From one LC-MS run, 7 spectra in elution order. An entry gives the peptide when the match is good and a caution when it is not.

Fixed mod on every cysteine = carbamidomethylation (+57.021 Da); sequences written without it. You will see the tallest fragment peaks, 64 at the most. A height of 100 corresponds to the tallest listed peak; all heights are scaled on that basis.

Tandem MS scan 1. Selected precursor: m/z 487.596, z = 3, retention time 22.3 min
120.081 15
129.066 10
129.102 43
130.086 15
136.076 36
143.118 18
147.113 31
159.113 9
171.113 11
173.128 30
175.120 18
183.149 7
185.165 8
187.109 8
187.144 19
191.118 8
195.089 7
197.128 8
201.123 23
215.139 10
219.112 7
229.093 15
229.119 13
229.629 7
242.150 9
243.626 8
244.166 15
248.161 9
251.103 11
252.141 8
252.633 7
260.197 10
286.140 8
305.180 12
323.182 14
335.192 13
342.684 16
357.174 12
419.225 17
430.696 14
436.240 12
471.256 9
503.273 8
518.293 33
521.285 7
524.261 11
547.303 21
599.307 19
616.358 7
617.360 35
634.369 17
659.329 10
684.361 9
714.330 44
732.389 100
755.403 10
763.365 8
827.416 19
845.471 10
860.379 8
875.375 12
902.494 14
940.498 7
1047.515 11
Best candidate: KGHPTLIDYTSTK 0.99
What each peak is:
| m/z | ion |
|---|---|
| 147.113 | y1 |
| 248.161 | y2 |
| 335.192 | y3 |
| 436.240 | y4 |
| 599.307 | y5 |
| 714.330 | y6 |
| 827.416 | y7 |
| 940.498 | y8 |
| 323.182 | b3 |
| 521.285 | b5 |
| 634.369 | b6 |
| 129.102 | y1-H2O |
| 130.086 | y1-NH3 |
| 503.273 | b5-H2O |
| 252.141 | b5-H2O++ |
| 252.633 | b5-NH3++ |
| 616.358 | b6-H2O |
| 136.076 | immonium Y |

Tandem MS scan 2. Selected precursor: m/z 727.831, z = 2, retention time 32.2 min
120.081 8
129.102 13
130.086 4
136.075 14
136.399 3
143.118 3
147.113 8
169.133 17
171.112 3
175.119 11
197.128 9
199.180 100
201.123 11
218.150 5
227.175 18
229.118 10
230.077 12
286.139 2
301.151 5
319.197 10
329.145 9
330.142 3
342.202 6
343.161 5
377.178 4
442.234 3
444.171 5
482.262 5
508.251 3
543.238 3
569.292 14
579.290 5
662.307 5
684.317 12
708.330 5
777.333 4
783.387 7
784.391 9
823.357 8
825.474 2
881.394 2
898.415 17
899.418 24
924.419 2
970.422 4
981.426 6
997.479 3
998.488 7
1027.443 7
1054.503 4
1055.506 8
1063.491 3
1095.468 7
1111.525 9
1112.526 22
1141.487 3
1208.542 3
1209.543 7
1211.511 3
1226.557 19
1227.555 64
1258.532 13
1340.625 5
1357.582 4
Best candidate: PVYNGFDAVDSDR 0.98
What each peak is:
| m/z | ion |
|---|---|
| 175.119 | y1 |
| 377.178 | y3 |
| 662.307 | y6 |
| 777.333 | y7 |
| 981.426 | y9 |
| 1095.468 | y10 |
| 1258.532 | y11 |
| 197.128 | b2 |
| 169.133 | a2 |
| 120.081 | immonium F |
| 136.075 | immonium Y |

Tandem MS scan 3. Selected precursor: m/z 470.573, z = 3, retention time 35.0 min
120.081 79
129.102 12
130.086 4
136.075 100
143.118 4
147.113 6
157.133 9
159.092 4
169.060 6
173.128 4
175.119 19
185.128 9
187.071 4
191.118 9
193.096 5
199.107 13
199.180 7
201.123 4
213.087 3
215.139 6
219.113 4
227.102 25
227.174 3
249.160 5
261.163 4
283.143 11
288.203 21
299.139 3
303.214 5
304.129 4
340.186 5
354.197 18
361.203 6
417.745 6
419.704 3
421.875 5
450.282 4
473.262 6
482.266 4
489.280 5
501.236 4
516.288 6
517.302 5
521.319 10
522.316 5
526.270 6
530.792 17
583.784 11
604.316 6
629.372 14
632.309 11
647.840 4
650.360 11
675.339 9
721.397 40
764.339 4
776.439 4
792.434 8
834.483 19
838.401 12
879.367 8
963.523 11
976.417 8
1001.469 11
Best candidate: no confident match

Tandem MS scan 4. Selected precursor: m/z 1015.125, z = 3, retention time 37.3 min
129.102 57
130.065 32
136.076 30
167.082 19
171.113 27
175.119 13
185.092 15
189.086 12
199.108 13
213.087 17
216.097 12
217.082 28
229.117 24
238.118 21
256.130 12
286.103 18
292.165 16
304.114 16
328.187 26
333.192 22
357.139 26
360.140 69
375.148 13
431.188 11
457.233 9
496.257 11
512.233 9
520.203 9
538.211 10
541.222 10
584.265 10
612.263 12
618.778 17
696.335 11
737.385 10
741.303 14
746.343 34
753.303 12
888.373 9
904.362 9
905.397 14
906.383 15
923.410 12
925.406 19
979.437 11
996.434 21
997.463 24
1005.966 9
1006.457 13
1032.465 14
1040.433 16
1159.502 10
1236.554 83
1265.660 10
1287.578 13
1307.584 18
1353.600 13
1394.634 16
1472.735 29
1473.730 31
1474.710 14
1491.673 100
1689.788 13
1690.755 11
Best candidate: SESAYNTGITTNNPTPSAPVDNDAEYKW selected as M+1 0.99
What each peak is:
| m/z | ion |
|---|---|
| 333.192 | y2 |
| 496.257 | y3 |
| 696.335 | y5 |
| 925.406 | y7 |
| 1040.433 | y8 |
| 1236.554 | y10 |
| 618.778 | y10++ |
| 1307.584 | y11 |
| 1394.634 | y12 |
| 1491.673 | y13 |
| 746.343 | y13++ |
| 1689.788 | y15 |
| 217.082 | b2 |
| 304.114 | b3 |
| 375.148 | b4 |
| 538.211 | b5 |
| 753.303 | b7 |
| 923.410 | b9 |
| 1353.600 | b13 |
| 286.103 | b3-H2O |
| 357.139 | b4-H2O |
| 520.203 | b5-H2O |
| 905.397 | b9-H2O |
| 906.383 | b9-NH3 |
| 1006.457 | b10-H2O |
| 189.086 | a2 |
| 167.082 | PS-H2O internal |
| 171.113 | GI internal |
| 185.092 | PS internal |
| 199.108 | PT internal |
| 216.097 | NT internal |
| 238.118 | PSA-H2O internal |
| 256.130 | PSA internal |
| 292.165 | YK internal |
| 431.188 | TTNN internal |
| 541.222 | PVDND internal |
| 612.263 | PVDNDA internal |
| 136.076 | immonium Y |

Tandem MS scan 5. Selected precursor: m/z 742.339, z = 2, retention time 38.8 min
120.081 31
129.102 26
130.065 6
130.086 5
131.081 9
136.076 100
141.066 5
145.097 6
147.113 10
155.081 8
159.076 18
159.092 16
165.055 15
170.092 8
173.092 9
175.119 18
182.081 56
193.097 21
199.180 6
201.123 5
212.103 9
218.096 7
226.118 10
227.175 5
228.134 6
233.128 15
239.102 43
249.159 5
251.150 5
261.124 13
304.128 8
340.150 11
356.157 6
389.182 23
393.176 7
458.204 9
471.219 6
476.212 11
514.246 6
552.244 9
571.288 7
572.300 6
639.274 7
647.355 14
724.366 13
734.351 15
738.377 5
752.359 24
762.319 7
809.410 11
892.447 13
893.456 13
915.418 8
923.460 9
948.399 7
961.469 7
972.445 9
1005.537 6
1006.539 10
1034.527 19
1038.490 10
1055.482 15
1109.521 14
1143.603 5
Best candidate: YPYQSIYGTATGY 0.99
What each peak is:
| m/z | ion |
|---|---|
| 182.081 | y1 |
| 239.102 | y2 |
| 340.150 | y3 |
| 261.124 | b2 |
| 552.244 | b4 |
| 639.274 | b5 |
| 752.359 | b6 |
| 915.418 | b7 |
| 972.445 | b8 |
| 393.176 | y4-H2O |
| 734.351 | b6-H2O |
| 1055.482 | b9-H2O |
| 233.128 | a2 |
| 724.366 | a6 |
| 389.182 | PYQ internal |
| 476.212 | PYQS internal |
| 136.076 | immonium Y |

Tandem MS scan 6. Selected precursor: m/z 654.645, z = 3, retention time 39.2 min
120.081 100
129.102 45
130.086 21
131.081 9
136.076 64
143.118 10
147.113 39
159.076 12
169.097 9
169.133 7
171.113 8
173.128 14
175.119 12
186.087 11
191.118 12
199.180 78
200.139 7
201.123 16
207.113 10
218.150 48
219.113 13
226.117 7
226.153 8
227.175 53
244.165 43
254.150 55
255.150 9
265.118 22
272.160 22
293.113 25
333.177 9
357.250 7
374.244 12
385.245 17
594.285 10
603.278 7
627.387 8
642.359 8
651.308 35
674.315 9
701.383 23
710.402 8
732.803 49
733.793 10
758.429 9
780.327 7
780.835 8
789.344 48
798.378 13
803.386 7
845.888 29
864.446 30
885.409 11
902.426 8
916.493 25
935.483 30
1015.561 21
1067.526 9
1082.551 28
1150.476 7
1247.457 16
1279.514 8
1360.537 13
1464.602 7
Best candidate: ASIILGQEQDSFGGGFDAK with a sodium ion in place of a proton (+21.982 Da) (unlocalised) 0.90
What each peak is:
| m/z | ion |
|---|---|
| 147.113 | y1 |
| 218.150 | y2 |
| 333.177 | y3 |
| 594.285 | y6 |
| 651.308 | y7 |
| 798.378 | y8 |
| 885.409 | y9 |
| 1150.476 | y11 |
| 1279.514 | y12 |
| 1464.602 | y14 |
| 732.803 | y14++ |
| 789.344 | y15++ |
| 845.888 | y16++ |
| 902.426 | y17++ |
| 159.076 | b2 |
| 272.160 | b3 |
| 385.245 | b4 |
| 129.102 | y1-H2O |
| 130.086 | y1-NH3 |
| 200.139 | y2-H2O |
| 201.123 | y2-NH3 |
| 780.835 | y15-NH3++ |
| 254.150 | b3-H2O |
| 131.081 | a2 |
| 244.165 | a3 |
| 357.250 | a4 |
| 143.118 | LG-CO internal |
| 171.113 | LG internal |
| 186.087 | GQ internal |
| 199.180 | II-CO internal |
| 227.175 | II internal |
| 120.081 | immonium F |

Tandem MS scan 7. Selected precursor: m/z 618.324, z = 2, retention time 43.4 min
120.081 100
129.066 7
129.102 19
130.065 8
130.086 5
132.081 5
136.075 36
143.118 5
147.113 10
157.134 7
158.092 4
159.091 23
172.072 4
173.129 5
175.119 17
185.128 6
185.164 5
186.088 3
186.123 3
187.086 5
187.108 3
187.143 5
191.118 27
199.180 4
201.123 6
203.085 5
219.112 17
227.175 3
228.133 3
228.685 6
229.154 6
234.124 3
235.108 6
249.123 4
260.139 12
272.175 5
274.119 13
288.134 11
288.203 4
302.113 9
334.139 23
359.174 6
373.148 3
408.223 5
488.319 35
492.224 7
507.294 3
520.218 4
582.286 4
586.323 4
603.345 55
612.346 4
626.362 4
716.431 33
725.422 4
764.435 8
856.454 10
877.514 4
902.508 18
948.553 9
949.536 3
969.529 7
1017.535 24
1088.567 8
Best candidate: FADWIN[Deamidated]SIIR 0.99
What each peak is:
| m/z | ion |
|---|---|
| 175.119 | y1 |
| 288.203 | y2 |
| 488.319 | y4 |
| 603.345 | y5 |
| 716.431 | y6 |
| 902.508 | y7 |
| 1017.535 | y8 |
| 1088.567 | y9 |
| 219.112 | b2 |
| 334.139 | b3 |
| 520.218 | b4 |
| 158.092 | y1-NH3 |
| 586.323 | y5-NH3 |
| 191.118 | a2 |
| 492.224 | a4 |
| 173.129 | SI-CO internal |
| 199.180 | II-CO internal |
| 201.123 | SI internal |
| 227.175 | II internal |
| 274.119 | DW-CO internal |
| 302.113 | DW internal |
| 373.148 | ADW internal |
| 120.081 | immonium F |
| 159.091 | immonium W |

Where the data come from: The proteins underwent trypsin digestion. For these measurements the instrument was Q Exactive HF and fragmentation was done by HCD.